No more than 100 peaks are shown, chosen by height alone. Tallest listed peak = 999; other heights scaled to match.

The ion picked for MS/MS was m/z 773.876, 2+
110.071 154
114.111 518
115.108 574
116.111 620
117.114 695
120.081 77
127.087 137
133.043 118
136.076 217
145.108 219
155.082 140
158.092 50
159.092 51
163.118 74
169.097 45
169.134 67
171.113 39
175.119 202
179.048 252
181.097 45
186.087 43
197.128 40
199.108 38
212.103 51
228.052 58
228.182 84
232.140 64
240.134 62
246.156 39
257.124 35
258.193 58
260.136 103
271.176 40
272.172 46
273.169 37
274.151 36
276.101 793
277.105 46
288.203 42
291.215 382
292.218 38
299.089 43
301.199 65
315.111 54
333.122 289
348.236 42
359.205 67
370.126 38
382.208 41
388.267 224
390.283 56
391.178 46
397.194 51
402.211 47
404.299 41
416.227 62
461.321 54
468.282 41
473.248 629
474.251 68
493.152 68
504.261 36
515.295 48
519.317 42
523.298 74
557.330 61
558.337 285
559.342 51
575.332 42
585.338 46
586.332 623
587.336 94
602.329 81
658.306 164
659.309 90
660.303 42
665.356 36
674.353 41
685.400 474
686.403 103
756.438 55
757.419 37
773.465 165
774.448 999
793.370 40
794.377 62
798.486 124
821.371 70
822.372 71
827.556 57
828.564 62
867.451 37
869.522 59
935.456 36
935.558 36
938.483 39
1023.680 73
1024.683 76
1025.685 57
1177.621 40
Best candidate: [iTRAQ4plex]-DVGGIVLANAC[Carbamidomethyl]GPC[Carbamidomethyl]
Assignment confidence: near certain
PTMs: an iTRAQ 4-plex tag on the N-terminus, carbamidomethylation on C11 and carbamidomethylation on C14
Share of listed intensity explained: 54%
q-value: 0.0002
Protein's organism: Mus musculus
Precursor neutral mass: 1545.737 Da
Peptide ends: one end was not made by the enzyme
Annotated peaks:
m/z 276.101: y2
m/z 117.114: reporter ion
m/z 473.248: b4
m/z 586.332: b5
m/z 116.111: reporter ion
m/z 115.108: reporter ion
m/z 114.111: reporter ion
m/z 685.400: b6
m/z 333.122: y3
m/z 558.337: a5
m/z 179.048: y1
m/z 145.108: intact tag
m/z 798.486: b7
m/z 133.043: imm C(cam)
m/z 260.136: b1
m/z 686.403: b6 iso1
m/z 587.336: b5 iso1
m/z 474.251: b4 iso1
m/z 493.152: y4
m/z 359.205: b2
m/z 232.140: a1
m/z 416.227: b3
m/z 869.522: b8
m/z 315.111: y3-H2O
m/z 559.342: a5 iso1
m/z 277.105: y2 iso1
m/z 257.124: internal-ANA

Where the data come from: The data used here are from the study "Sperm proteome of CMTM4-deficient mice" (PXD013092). Taxonomy: Mus musculus. The digest was prepared with trypsin. These spectra were measured on Q Exactive.